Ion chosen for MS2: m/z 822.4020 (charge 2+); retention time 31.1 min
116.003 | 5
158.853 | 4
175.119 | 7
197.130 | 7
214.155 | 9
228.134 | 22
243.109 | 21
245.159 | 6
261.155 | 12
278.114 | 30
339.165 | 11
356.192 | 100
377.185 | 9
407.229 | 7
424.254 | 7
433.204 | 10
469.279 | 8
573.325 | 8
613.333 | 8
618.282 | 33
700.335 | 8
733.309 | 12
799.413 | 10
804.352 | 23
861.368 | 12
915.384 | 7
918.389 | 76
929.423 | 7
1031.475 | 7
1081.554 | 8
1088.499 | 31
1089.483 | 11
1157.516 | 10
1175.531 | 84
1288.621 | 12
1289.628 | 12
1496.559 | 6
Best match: INQISGLGGAN[Deamidated]GGAGDGGK, probability 0.99
Modifications: deamidation on N11 | Chemical formula: C66H110N22O27 | Mass error: -1.0 ppm | Matched intensity: 77% | Precursor neutral mass: 1642.789 Da
Interpreted peaks: b2 at 228.134 | int. NQ at 243.109 | y3 at 261.155 | b3-NH3 at 339.165 | b3 at 356.192 | y5 at 433.204 | b4 at 469.279 | b6 at 613.333 | y8 at 618.282 | y17-NH3++ at 700.335 | y9 at 733.309 | y10 at 804.352 | y11 at 861.368 | y12 at 918.389 | y13 at 1031.475 | y14 at 1088.499 | y15-H2O at 1157.516 | y15 at 1175.531 | y16 at 1288.621 | y16 13C at 1289.628

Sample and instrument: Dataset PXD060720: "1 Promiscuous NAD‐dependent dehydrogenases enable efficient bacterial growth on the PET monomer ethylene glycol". The sample analysed here came from Paracoccus denitrificans SD1. The sample: material: cells. enzyme=trypsin. Which instrument and fragmentation? Orbitrap Exploris 480 and HCD.